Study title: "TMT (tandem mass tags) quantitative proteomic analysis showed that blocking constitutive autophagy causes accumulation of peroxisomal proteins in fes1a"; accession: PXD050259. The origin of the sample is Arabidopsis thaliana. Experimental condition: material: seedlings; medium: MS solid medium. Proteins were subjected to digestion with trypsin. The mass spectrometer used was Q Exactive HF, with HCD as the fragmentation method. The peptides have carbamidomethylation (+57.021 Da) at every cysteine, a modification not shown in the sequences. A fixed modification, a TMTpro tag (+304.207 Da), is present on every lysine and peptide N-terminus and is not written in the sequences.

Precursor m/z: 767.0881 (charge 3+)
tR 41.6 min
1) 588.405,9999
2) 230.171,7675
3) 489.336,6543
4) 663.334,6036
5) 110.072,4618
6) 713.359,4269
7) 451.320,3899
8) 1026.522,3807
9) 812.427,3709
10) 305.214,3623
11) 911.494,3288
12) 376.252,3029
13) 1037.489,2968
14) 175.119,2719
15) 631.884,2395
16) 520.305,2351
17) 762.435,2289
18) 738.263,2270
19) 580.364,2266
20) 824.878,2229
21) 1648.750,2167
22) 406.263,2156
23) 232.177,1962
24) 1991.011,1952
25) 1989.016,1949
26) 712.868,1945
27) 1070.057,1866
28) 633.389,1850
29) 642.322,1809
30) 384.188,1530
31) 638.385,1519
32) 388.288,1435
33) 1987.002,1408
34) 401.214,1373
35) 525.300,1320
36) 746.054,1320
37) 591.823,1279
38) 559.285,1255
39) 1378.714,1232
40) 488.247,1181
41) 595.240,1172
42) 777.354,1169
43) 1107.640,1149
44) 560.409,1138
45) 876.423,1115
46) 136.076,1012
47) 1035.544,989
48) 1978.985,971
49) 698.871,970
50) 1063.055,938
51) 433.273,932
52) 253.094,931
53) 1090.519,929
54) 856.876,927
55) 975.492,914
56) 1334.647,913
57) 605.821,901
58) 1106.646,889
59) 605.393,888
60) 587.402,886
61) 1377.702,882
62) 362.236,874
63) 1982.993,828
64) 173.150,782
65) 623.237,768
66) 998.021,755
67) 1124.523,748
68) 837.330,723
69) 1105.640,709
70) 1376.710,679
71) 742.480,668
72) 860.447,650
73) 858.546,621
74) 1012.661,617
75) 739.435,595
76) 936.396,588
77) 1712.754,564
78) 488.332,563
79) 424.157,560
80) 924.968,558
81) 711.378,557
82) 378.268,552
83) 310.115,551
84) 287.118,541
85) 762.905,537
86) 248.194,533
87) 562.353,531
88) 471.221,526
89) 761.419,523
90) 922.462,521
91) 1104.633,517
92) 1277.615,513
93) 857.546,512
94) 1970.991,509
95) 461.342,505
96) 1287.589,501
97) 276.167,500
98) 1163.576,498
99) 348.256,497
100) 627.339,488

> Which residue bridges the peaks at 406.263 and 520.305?
The gap amounts to 114.042; the matching residue is asparagine (N) at residue mass 114.043.

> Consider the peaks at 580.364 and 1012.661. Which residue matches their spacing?
The gap equals 432.297 and corresponds to lysine (K) with a TMTpro tag, which has a residue mass of 432.302.

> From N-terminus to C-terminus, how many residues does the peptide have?
It contains 11 residues.

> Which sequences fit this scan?
TNLECDSYKEK [99%]

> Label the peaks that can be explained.
m/z 451.320: y1
m/z 580.364: y2
m/z 1012.661: y3
m/z 631.884: y5^2
m/z 406.263: b1
m/z 520.305: b2
m/z 633.389: b3
m/z 762.435: b4
m/z 922.462: b5
m/z 1037.489: b6
m/z 1124.523: b7
m/z 1287.589: b8
m/z 860.447: b9^2
m/z 924.968: b10^2
m/z 562.353: y2-H2O
m/z 378.268: a1
m/z 605.393: a3
m/z 136.076: imm. Y
m/z 305.214: cleaved tag
Likely interfering peptide: ALVPGCGGGHDVVAM(ox)ASPER/3 at m/z 767.39, with y1 175.119, y3 401.214, y4 488.247, b2 489.336, y5 559.285, b3 588.405, b5 742.480, y7 777.354, y8 876.423, y9 975.492, y10 1090.519, y17 1712.754